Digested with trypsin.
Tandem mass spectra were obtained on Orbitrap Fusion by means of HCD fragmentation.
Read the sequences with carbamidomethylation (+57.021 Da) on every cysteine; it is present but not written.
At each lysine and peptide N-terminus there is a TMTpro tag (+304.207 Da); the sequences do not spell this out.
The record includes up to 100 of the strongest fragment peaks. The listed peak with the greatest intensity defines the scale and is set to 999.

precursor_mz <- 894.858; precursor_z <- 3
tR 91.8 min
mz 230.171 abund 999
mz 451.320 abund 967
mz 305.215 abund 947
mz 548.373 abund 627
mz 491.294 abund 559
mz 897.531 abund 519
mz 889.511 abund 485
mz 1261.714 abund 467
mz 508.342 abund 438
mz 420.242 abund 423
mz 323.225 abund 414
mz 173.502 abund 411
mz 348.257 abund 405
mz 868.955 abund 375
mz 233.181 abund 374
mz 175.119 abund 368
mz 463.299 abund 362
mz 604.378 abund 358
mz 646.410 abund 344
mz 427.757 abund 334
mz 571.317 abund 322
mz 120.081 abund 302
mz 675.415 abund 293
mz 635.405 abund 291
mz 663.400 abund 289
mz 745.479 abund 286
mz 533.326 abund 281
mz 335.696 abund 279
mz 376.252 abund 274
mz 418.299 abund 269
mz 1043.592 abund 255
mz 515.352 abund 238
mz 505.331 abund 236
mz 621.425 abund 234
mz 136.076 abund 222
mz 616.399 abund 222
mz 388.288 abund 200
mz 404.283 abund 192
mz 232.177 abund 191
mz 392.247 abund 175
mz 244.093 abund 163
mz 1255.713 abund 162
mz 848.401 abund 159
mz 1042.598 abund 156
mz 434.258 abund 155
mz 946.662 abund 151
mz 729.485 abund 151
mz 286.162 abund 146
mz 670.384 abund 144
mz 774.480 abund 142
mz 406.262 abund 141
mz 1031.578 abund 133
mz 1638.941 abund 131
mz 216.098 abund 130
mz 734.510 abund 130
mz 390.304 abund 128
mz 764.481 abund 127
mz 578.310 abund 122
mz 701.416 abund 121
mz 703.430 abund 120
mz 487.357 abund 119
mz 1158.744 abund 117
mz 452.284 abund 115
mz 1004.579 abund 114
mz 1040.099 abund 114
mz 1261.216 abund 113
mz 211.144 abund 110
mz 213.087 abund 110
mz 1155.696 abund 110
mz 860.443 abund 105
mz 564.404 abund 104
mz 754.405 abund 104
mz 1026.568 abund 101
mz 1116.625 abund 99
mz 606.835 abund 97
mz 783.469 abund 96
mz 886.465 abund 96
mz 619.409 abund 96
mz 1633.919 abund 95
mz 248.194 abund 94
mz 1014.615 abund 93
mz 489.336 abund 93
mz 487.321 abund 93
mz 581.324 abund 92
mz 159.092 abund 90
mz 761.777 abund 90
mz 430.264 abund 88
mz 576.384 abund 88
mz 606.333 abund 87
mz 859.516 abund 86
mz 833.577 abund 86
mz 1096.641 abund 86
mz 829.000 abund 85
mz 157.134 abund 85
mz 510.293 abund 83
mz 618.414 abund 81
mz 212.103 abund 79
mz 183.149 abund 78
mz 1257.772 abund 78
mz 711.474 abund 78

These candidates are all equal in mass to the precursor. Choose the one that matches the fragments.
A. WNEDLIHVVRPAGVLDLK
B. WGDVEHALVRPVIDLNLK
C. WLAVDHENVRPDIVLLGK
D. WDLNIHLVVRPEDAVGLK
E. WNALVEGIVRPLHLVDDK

Answer: C
The matched b and y ions number 5 for A, 5 for B, 23 for C, 7 for D and 4 for E.

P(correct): 0.99
Annotation:
  159.092 W immonium
  305.215 tag ion
  451.320 y1
  463.299 a1
  491.294 b1
  508.342 y2
  576.384 a2
  578.310 b7^2
  604.378 b2
  621.425 y3
  675.415 b3
  734.510 y4
  754.405 b10-17^2
  764.481 y11^2
  774.480 b4
  829.000 y12^2
  833.577 y5
  860.443 b12-17^2
  868.955 b12^2
  889.511 b5
  897.531 y13^2
  946.662 y6
  1004.579 y15^2
  1026.568 b6
  1031.578 b15^2
  1040.099 y16^2
  1096.641 y17^2
  1116.625 b17^2
  1158.744 y8